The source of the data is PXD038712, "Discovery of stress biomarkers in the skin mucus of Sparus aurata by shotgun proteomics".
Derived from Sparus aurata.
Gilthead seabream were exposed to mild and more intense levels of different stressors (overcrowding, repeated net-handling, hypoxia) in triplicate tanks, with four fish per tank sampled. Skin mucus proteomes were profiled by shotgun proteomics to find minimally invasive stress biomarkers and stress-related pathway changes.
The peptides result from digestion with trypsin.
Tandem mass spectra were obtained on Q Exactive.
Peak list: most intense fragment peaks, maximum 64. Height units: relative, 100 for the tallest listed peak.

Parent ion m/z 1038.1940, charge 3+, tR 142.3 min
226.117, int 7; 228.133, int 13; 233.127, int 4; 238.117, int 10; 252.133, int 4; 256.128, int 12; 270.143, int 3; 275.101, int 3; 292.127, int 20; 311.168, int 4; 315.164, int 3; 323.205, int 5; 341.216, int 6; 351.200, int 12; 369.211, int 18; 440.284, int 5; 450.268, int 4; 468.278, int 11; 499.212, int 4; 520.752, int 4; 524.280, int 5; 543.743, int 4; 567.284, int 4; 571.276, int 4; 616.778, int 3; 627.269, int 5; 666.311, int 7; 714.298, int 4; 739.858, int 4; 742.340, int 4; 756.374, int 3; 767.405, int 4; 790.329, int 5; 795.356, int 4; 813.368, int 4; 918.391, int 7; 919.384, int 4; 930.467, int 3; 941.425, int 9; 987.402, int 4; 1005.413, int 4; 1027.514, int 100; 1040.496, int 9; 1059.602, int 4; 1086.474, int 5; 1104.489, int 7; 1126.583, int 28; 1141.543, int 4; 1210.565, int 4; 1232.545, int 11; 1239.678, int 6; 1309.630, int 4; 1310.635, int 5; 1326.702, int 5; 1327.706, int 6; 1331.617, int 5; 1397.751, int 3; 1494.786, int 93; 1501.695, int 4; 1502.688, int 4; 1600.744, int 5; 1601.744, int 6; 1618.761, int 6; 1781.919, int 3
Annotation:
567.284,y5
767.405,y7 +SL
930.467,y8 +Y
1027.514,y9 +P
1126.583,y10 +V
1239.678,y11 +L
1326.702,y12 +S
1397.751,y13 +A
1494.786,y14 +P
1781.919,y17 +TSV
292.127,b2 +YQ
790.329,b7
918.391,b9 +GA
1005.413,b10 +S
1104.489,b11 +V
1232.545,b12 +Q
1331.617,b13 +V
1618.761,b16 +TSV
275.101,b2-NH3
987.402,b10-H2O
1086.474,b11-H2O
1501.695,b15-H2O
1600.744,b16-H2O
1601.744,b16-NH3
226.117,internal QP
228.133,internal VQ
238.117,internal PAS-H2O
256.128,internal PAS
315.164,internal SVQ
369.211,internal PASL
468.278,internal PASLV
499.212,internal PQGSE
1327.706,y12 iso1
1502.688,b15-H2O iso1
Peptide: YQPQGSEGASVQVTSVPASLVPYSLSFSAR (very high)
PTMs: none; Molecular formula: C138H214N36O46; Calculated monoisotopic mass: 3111.5513 Da; Precursor mass error: +2.9 ppm; Share of listed intensity explained: 75%; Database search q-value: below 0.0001; Observed mass: 3111.560 Da; Residues the ladder does not order: Y1-Q2, P3-E7, G8-A9, T14-V16, S24-L25, S26-R30